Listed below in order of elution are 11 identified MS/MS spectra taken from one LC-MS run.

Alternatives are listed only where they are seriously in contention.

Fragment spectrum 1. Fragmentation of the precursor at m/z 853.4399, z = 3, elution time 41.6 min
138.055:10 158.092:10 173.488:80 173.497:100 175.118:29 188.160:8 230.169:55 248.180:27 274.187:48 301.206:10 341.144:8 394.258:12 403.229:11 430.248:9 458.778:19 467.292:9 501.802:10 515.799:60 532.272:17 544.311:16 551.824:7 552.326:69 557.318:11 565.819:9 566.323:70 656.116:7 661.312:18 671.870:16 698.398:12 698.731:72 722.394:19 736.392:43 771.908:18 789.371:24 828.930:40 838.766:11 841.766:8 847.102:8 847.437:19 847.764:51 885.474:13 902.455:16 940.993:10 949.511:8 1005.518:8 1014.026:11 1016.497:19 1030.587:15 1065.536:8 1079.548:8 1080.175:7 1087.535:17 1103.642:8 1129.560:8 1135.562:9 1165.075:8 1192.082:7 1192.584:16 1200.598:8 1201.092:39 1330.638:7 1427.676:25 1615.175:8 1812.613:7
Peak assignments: 175.12 -> y1 | 274.19 -> y2 | 403.23 -> y3 | 532.27 -> y4 | 661.31 -> y5 | 789.37 -> y6 | 902.46 -> y7 | 1016.50 -> y8 | 1087.54 -> y9 | 1427.68 -> y12 | 1129.56 -> y17^2 | 301.21 -> b1 | 430.25 -> b2 | 394.26 -> b3^2 | 458.78 -> b4^2 | 1030.59 -> b5 | 515.80 -> b5^2 | 566.32 -> b6^2 | 671.87 -> b8^2 | 736.39 -> b9^2 | 771.91 -> b10^2 | 828.93 -> b11^2 | 885.47 -> b12^2 | 1014.03 -> b14^2 | 158.09 -> y1-NH3 | 557.32 -> b6-H2O^2 | 940.99 -> b13-NH3^2 | 1005.52 -> b14-NH3^2 | 847.44 -> parent-H2O^3 | 847.76 -> parent-NH3^3 | 341.14 -> int PNE | 230.17 -> whole tag
Proposed sequence: (+229.16)-AEK(+229.16)ENTPNEANLQEEEVR (confidence 0.99)

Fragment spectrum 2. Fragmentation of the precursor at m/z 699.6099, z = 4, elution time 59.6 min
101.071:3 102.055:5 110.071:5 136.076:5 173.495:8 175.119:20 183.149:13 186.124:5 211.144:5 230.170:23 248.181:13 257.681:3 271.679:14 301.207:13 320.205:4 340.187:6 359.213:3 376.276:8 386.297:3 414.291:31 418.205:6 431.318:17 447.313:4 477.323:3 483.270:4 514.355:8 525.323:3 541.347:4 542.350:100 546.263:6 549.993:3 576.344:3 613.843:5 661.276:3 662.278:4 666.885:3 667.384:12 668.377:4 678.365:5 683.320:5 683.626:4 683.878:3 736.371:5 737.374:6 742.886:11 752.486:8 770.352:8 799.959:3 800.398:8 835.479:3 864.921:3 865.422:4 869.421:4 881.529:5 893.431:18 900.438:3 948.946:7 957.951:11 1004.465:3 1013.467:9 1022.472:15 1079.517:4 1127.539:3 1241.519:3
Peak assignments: 175.12 -> y1 | 418.21 -> y4 | 546.26 -> y5 | 683.32 -> y6 | 770.35 -> y7 | 869.42 -> y8 | 613.84 -> y9^2 | 678.37 -> y10^2 | 742.89 -> y11^2 | 800.40 -> y12^2 | 864.92 -> y13^2 | 893.43 -> y14^2 | 957.95 -> y15^2 | 1022.47 -> y16^2 | 1127.54 -> y18^2 | 301.21 -> b1 | 414.29 -> b2 | 542.35 -> b3 | 752.49 -> b5 | 881.53 -> b6 | 948.95 -> y15-H2O^2 | 1013.47 -> y16-H2O^2 | 525.32 -> b3-NH3 | 386.30 -> a2 | 514.36 -> a3 | 183.15 -> int PL-CO | 211.14 -> int PL | 340.19 -> int PLE | 101.07 -> Imm-Q | 102.06 -> Imm-E | 110.07 -> Imm-H | 230.17 -> whole tag | 865.42 -> y13^2 iso1
Proposed sequence: (+229.16)-ALQPLEEGEDEEK(+229.16)VSHQAGDR (confidence 0.99)

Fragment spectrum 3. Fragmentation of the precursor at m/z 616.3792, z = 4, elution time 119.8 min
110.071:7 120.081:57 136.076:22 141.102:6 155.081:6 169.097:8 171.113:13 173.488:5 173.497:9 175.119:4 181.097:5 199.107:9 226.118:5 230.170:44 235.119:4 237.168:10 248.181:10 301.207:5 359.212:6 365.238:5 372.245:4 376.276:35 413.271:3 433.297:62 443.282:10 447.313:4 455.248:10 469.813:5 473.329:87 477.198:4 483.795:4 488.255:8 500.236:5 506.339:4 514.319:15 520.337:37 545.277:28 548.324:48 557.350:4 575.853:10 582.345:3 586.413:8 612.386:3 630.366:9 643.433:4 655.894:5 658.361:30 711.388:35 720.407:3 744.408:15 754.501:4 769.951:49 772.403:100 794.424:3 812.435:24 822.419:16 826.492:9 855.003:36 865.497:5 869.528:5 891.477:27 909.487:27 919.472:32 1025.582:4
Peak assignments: 376.28 -> y1 | 473.33 -> y2 | 237.17 -> y2^2 | 586.41 -> y3 | 754.50 -> y5 | 301.21 -> b1 | 372.25 -> b2 | 443.28 -> b3 | 514.32 -> b4 | 520.34 -> b7^2 | 655.89 -> b10^2 | 769.95 -> b12^2 | 826.49 -> b13^2 | 855.00 -> b14^2 | 226.12 -> int GPA | 500.24 -> int PSSLD | 230.17 -> whole tag
Proposed sequence: (+229.16)-AAAAPAK(+229.16)PSSLDLGPALPK(+229.16) (confidence 0.99)

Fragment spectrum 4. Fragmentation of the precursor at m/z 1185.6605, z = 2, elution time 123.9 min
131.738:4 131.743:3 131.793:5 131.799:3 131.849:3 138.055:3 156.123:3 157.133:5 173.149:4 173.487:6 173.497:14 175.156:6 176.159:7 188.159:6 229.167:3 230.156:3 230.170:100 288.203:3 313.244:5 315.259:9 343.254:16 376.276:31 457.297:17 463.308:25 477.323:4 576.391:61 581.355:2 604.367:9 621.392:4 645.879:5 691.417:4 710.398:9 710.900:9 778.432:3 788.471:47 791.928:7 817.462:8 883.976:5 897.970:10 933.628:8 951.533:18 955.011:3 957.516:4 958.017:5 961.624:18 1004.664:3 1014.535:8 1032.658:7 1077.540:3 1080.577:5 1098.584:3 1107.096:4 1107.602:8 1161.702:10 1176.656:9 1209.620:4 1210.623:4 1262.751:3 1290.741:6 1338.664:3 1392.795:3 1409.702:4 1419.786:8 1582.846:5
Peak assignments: 376.28 -> y1 | 463.31 -> y2 | 576.39 -> y3 | 691.42 -> y4 | 788.47 -> y5 | 951.53 -> y6 | 1080.58 -> y7 | 1209.62 -> y8 | 1338.66 -> y9 | 1409.70 -> y10 | 883.98 -> y11^2 | 957.52 -> y12^2 | 1014.54 -> y13^2 | 343.25 -> b1 | 457.30 -> b2 | 604.37 -> b3 | 961.62 -> b4 | 1032.66 -> b5 | 1161.70 -> b6 | 1290.74 -> b7 | 645.88 -> b7^2 | 1419.79 -> b8 | 710.40 -> b8^2 | 1582.85 -> b9 | 791.93 -> b9^2 | 897.97 -> b11^2 | 315.26 -> a1 | 933.63 -> a4 | 1004.66 -> a5 | 1262.75 -> a7 | 1176.66 -> parent-H2O^2 | 230.17 -> whole tag | 710.90 -> b8^2 iso1 | 958.02 -> y12^2 iso1 | 1210.62 -> y8 iso1
Proposed sequence: (+229.16)-LNFK(+229.16)AEEEYPDLSK(+229.16) (confidence 0.99)
Source protein: Creatine kinase M-type (CKM, Q5XLD3)

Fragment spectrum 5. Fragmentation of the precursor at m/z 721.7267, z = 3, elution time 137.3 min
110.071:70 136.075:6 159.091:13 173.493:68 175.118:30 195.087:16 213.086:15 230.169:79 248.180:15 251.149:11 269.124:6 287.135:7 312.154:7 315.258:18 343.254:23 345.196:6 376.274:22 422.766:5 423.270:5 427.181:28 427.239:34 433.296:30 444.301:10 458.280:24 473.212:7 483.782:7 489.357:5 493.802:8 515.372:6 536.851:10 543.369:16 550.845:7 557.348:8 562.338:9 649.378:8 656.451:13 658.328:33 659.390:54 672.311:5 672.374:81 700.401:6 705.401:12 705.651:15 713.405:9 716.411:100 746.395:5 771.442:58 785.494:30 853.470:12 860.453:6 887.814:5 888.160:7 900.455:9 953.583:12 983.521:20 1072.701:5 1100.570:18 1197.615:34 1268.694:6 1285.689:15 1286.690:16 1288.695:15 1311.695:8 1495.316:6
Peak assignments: 376.27 -> y1 | 433.30 -> y2 | 562.34 -> y3 | 659.39 -> y4 | 716.41 -> y5 | 853.47 -> y6 | 427.24 -> y6^2 | 483.78 -> y7^2 | 746.40 -> y12^2 | 343.25 -> b1 | 458.28 -> b2 | 557.35 -> b3 | 672.37 -> b4 | 771.44 -> b5 | 983.52 -> b7 | 1197.62 -> b9 | 315.26 -> a1 | 195.09 -> int HG | 213.09 -> int PD | 251.15 -> int IH | 312.15 -> int DVP | 427.18 -> int DVPD | 110.07 -> Imm-H | 230.17 -> whole tag
Proposed sequence: (+229.16)-IDVDVPDVDIHGPEGK(+229.16) (confidence 0.99)

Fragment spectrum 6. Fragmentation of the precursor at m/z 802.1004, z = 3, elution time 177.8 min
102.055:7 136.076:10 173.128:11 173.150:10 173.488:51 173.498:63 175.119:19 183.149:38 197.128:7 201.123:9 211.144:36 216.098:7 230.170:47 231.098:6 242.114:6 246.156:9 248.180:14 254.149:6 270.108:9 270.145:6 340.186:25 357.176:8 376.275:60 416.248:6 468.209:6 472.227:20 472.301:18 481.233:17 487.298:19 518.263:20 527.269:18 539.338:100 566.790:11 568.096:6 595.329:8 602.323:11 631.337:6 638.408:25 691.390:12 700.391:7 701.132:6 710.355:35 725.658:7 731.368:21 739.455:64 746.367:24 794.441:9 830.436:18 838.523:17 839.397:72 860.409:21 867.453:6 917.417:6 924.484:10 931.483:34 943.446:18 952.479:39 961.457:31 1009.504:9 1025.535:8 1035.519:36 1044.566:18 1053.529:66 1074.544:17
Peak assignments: 376.28 -> y1 | 539.34 -> y2 | 638.41 -> y3 | 739.46 -> y4 | 838.52 -> y5 | 595.33 -> b3 | 710.36 -> b4 | 839.40 -> b5 | 952.48 -> b6 | 1053.53 -> b7 | 1035.52 -> b7-H2O | 924.48 -> a6 | 1025.54 -> a7 | 340.19 -> int PIE | 102.06 -> Imm-E | 136.08 -> Imm-Y | 230.17 -> whole tag
Proposed sequence: (+229.16)-TYTDELTPIESSVTVYK(+229.16) (confidence 0.99)
Another precursor seems to contribute: (+229.16)-WNTDNTLGTEITVEDQLAR (3+), giving 175.12 -> y1 | 246.16 -> y2 | 487.30 -> y4 | 602.32 -> y5 | 631.34 -> b3 | 731.37 -> y6 | 746.37 -> b4 | 830.44 -> y7 | 860.41 -> b5 | 931.48 -> y8 | 961.46 -> b6 | 1044.57 -> y9 | 1074.54 -> b7

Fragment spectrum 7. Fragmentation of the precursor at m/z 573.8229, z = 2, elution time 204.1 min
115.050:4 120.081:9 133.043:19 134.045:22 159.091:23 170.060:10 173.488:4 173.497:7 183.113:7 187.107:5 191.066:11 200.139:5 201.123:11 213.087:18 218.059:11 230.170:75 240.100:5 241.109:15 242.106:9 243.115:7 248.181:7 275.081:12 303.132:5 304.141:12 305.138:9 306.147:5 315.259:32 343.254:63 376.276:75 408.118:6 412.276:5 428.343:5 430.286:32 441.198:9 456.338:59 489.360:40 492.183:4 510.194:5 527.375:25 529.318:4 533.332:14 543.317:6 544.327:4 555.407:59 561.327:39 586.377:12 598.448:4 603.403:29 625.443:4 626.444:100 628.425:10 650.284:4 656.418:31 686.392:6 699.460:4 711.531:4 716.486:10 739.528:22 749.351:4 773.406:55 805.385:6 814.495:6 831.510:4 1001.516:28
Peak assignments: 134.05 -> y1 | 191.07 -> y2 | 408.12 -> y4 | 343.25 -> b1 | 456.34 -> b2 | 555.41 -> b3 | 626.44 -> b4 | 739.53 -> b5 | 315.26 -> a1 | 428.34 -> a2 | 598.45 -> a4 | 711.53 -> a5 | 275.08 -> int C(+57.02)GG | 133.04 -> Imm-C(cam) | 230.17 -> whole tag
Proposed sequence: (+229.16)-ILVALC(+57.02)GGD (confidence 0.99)
Source protein: Annexin A1 (ANXA1, P19619)

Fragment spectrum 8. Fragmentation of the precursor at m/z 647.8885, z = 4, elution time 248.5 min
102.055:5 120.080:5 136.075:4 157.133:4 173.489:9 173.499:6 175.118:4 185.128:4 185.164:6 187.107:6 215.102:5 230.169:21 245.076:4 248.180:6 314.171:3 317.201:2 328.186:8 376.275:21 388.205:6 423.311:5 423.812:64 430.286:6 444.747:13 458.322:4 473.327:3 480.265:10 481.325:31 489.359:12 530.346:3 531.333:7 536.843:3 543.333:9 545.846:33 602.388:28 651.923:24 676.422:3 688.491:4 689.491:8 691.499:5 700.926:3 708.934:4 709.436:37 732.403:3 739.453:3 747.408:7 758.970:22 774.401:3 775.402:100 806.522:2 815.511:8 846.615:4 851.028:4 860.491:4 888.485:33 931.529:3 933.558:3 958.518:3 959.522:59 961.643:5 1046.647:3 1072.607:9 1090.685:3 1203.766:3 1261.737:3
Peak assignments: 376.28 -> y1 | 489.36 -> y2 | 846.62 -> y3 | 423.81 -> y3^2 | 961.64 -> y4 | 481.33 -> y4^2 | 1090.69 -> y5 | 545.85 -> y5^2 | 1203.77 -> y6 | 602.39 -> y6^2 | 651.92 -> y7^2 | 709.44 -> y8^2 | 758.97 -> y9^2 | 815.51 -> y10^2 | 851.03 -> y11^2 | 317.20 -> b1 | 430.29 -> b2 | 531.33 -> b3 | 775.40 -> b5 | 888.49 -> b6 | 959.52 -> b7 | 1072.61 -> b8 | 536.84 -> y5-H2O^2 | 700.93 -> y8-NH3^2 | 747.41 -> a5 | 860.49 -> a6 | 931.53 -> a7 | 157.13 -> int LA-CO | 185.13 -> int LA | 187.11 -> int VD-CO | 215.10 -> int VD | 245.08 -> int DE | 314.17 -> int ELA | 328.19 -> int LVD | 102.06 -> Imm-E | 230.17 -> whole tag
Proposed sequence: (+229.16)-SLTDELALVDVLEDK(+229.16)LK(+229.16) (confidence 0.99)

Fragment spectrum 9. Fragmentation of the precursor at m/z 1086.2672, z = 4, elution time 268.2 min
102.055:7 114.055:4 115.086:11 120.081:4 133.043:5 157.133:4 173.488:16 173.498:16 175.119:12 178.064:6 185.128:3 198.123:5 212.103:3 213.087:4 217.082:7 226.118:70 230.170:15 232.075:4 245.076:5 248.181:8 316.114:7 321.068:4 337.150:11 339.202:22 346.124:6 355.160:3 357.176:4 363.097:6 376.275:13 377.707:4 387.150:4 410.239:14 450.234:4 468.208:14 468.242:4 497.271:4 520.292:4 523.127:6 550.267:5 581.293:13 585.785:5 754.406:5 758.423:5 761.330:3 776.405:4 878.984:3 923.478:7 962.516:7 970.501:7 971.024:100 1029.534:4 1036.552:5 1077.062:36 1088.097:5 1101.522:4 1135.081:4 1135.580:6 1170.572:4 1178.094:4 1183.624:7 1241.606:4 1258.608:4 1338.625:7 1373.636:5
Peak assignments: 175.12 -> y1 | 520.29 -> y4 | 776.41 -> y6 | 923.48 -> y7 | 1036.55 -> y8 | 1183.62 -> y9 | 878.98 -> y12^2 | 971.02 -> y14^2 | 1077.06 -> y16^2 | 1178.09 -> y18^2 | 1373.64 -> y21^2 | 114.06 -> b1 | 468.21 -> b4 | 581.29 -> b5 | 962.52 -> y14-NH3^2 | 316.11 -> int DEA | 337.15 -> int EPQ-H2O | 339.20 -> int PQL | 346.12 -> int TDE | 355.16 -> int EPQ | 363.10 -> int C(+57.02)SD | 387.15 -> int DEAA | 410.24 -> int PQLA | 468.24 -> int EPQL | 497.27 -> int PQLAS | 523.13 -> int C(+57.02)C(+57.02)SD | 758.42 -> int PSTK(+229.16)D | 102.06 -> Imm-E | 120.08 -> Imm-F | 133.04 -> Imm-C(cam) | 230.17 -> whole tag
Proposed sequence: (+42.01)-AEPQLASSGLTDEAALAC(+57.02)C(+57.02)SDPDPSTK(+229.16)DFLFQQTMLR (confidence 0.90)
Source protein: Lactoylglutathione lyase (GLO1, A0A0B8RTN5)

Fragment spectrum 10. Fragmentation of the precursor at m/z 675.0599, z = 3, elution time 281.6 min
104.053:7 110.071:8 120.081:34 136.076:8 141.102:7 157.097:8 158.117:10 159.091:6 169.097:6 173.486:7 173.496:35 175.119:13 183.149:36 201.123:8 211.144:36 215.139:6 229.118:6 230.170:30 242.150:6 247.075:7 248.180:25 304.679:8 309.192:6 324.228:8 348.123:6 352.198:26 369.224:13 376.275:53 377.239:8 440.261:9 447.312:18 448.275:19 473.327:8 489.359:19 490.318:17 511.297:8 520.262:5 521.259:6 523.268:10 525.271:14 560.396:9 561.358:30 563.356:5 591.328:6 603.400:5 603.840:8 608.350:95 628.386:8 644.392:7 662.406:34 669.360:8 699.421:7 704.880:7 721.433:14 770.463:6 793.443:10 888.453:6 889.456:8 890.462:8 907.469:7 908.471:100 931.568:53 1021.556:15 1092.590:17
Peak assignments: 175.12 -> y1 | 369.22 -> y3 | 440.26 -> y4 | 511.30 -> y5 | 608.35 -> y6 | 304.68 -> y6^2 | 721.43 -> y7 | 931.57 -> y9 | 377.24 -> b1 | 448.28 -> b2 | 561.36 -> b3 | 662.41 -> b4 | 793.44 -> b5 | 908.47 -> b6 | 1021.56 -> b7 | 1092.59 -> b8 | 352.20 -> y3-NH3 | 591.33 -> y6-NH3 | 644.39 -> b4-H2O | 890.46 -> b6-H2O | 141.10 -> int AP-CO | 169.10 -> int AP | 183.15 -> int PL-CO | 201.12 -> int DL-CO | 211.14 -> int PL | 215.14 -> int LT | 229.12 -> int DL | 247.08 -> int MD | 324.23 -> int PLL | 348.12 -> int TMD | 563.36 -> int PLLPAA | 104.05 -> Imm-M | 120.08 -> Imm-F | 230.17 -> whole tag
Proposed sequence: (+229.16)-FALTMDLAPLLPAAPPR (confidence 0.99)

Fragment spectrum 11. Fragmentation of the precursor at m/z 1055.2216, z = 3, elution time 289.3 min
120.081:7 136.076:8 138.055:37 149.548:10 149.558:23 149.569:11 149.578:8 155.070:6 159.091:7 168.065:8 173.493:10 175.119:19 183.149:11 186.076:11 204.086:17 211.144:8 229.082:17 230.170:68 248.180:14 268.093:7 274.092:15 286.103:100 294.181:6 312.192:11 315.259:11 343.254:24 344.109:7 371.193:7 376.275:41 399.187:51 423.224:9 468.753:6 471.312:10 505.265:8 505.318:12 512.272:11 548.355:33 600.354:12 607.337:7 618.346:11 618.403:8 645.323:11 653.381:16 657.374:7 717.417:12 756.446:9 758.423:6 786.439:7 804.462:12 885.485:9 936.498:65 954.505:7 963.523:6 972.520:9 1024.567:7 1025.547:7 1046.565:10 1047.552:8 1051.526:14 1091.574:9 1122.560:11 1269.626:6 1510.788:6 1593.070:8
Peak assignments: 376.28 -> y1 | 505.32 -> y2 | 618.40 -> y3 | 1024.57 -> y6 | 505.27 -> b3 | 618.35 -> b4 | 717.42 -> b5 | 1091.57 -> b8 | 786.44 -> b6-H2O | 972.52 -> b7-H2O | 136.08 -> Imm-Y | 159.09 -> Imm-W | 230.17 -> whole tag
Proposed sequence: (+229.16)-GSMLVSWTPPLDNGGSPITGYWLEK(+229.16) (confidence 0.90)
Another precursor seems to contribute: (+229.16)-IQEGVESLAGYADIFLR (2+), giving 175.12 -> y1 | 471.31 -> b2 | 548.36 -> y4 | 600.35 -> b3 | 657.37 -> b4 | 756.45 -> b5 | 885.49 -> b6 | 954.51 -> y8 | 1025.55 -> y9 | 1510.79 -> y14

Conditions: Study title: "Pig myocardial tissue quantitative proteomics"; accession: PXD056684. The sample was taken from Sus scrofa domesticus. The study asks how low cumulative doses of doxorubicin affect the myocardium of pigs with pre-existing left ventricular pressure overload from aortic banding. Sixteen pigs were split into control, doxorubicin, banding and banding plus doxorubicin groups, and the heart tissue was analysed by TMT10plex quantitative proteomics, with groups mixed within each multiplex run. The sample: strain: Large White; material: myocardial tissue. Proteolysis: trypsin. Instrument: Orbitrap Fusion, HCD.